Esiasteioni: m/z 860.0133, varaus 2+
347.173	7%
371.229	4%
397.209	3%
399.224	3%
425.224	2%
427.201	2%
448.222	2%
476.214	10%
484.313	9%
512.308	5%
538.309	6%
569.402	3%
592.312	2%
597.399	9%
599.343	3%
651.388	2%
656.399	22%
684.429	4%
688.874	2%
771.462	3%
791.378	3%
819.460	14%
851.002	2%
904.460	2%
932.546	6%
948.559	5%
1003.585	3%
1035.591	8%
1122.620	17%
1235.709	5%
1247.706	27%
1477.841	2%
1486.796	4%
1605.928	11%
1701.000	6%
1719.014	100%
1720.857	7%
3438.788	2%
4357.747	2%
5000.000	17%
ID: IKELLSSSPIILFMK
Estimated confidence: high
Calculated mass: 1718.0052 Da
Explained intensity: 56%
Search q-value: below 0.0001
Order taken from the database: S8-I10, F13-K15
What each peak is:
- b3, 371.229
- y3, 425.224
- b4, 484.313
- y4, 538.309
- a5, 569.402
- b5, 597.399
- y5, 651.388
- b6, 684.429
- b7, 771.462
- parent-H2O(2+), 851.002
- y8, 948.559
- y9, 1035.591
- y10, 1122.620
- y11, 1235.709
- y13, 1477.841
- y14, 1605.928
- parent, 1719.014

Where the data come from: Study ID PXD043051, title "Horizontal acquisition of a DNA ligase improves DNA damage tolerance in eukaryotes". The material is from Adineta vaga. The sample: material: whole animal soluble protein extract. Proteolysis: trypsin. The mass spectrometer was timsTOF Pro.